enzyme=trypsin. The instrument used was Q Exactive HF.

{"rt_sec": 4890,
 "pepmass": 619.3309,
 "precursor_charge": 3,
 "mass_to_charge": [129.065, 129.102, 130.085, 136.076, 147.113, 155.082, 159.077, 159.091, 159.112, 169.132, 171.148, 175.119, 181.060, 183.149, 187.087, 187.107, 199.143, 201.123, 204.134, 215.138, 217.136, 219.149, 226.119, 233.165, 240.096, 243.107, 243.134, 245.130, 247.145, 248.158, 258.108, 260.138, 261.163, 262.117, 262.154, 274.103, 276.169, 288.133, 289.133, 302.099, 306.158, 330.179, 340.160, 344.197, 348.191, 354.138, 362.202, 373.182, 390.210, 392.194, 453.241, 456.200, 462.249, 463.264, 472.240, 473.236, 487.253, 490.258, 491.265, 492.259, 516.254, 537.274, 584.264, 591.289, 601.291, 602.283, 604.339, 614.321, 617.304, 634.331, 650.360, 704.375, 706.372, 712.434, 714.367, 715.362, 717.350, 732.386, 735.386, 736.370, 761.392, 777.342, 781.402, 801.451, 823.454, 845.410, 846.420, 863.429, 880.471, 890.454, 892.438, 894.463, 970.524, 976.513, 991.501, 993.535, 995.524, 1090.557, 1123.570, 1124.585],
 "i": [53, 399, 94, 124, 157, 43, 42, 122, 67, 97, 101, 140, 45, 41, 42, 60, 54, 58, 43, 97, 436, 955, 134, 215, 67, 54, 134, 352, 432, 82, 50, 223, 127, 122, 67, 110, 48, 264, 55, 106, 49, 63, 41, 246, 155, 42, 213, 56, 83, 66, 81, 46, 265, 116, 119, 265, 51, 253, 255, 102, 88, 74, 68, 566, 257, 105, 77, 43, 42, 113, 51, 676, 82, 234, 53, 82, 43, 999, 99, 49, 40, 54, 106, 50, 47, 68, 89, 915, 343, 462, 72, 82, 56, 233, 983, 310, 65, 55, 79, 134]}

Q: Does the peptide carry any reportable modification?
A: No, none.

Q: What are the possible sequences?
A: FNKPFVFLMIEQNTK
Probability correct: 99%
Other contenders: none close

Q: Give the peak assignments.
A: {"y1-H2O": 129.102, "y1-NH3": 130.085, "y1": 147.113, "y2": 248.158, "b2": 262.117, "y3-H2O": 344.197, "y3": 362.202, "b3-NH3": 373.182, "b3": 390.210, "y4-H2O": 472.240, "y4-NH3": 473.236, "internal LMIE": 487.253, "y4": 490.258, "internal PFVF": 491.265, "y5-H2O": 601.291, "y5-NH3": 602.283, "b5-NH3": 617.304, "b5": 634.331, "y6-H2O": 714.367, "y6-NH3": 715.362, "y6": 732.386, "internal PFVFLM": 735.386, "y7-H2O": 845.410, "b14-H2O++": 846.420, "y7": 863.429, "b7": 880.471, "y8": 976.513, "b8": 993.535, "y9": 1123.570, "b9": 1124.585}

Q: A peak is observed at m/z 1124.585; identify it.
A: The peak at m/z 1124.585 comes from b9, that is, the first 9 residues (FNKPFVFLM), charge 1+.

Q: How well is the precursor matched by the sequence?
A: The m/z should be 619.3307 in theory, so the error is +0.3 ppm.

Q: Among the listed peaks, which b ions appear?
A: b2, b3, b5, b7, b8 and b9.

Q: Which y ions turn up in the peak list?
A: y1, y2, y3, y4, y6, y7, y8 and y9.